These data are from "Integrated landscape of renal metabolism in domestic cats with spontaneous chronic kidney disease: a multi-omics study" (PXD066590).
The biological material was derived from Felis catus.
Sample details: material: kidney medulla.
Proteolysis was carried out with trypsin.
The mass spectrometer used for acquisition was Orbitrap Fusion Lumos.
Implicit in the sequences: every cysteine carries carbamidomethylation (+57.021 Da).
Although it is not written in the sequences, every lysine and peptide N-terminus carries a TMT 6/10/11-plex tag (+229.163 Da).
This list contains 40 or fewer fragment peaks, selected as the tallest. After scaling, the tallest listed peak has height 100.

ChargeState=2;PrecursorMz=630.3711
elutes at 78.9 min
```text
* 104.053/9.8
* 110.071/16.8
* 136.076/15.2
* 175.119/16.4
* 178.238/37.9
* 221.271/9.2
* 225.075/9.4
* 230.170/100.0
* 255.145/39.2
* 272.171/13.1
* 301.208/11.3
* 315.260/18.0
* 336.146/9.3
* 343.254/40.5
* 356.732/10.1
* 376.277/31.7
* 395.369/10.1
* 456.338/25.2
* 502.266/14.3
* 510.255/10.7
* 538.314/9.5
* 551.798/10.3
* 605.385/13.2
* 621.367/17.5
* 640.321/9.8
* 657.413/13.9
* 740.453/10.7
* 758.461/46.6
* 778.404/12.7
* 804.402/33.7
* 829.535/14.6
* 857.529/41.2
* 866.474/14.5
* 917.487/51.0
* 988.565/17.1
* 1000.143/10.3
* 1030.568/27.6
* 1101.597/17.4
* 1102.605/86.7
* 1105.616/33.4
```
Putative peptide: LLSNTVMPR (99%)
Mods: only the fixed ones; Chemical formula: C52[13C]4H99N14[15N]O15S; Matched intensity: 54%; Cleavages seen: 7 of 8; Observed mass: 1258.728 Da; Residues the ladder does not order: S3-N4
Fragment assignments: imm. M = 104.053; y1 = 175.119; whole tag = 230.170; y2-17 = 255.145; y2 = 272.171; a1 = 315.260; b1 = 343.254; b2 = 456.338; precursor-18^2 = 621.367; b4 = 657.413; b5-18 = 740.453; b5 = 758.461; y7 = 804.402; a6 = 829.535; b6 = 857.529; y8 = 917.487; b7 = 988.565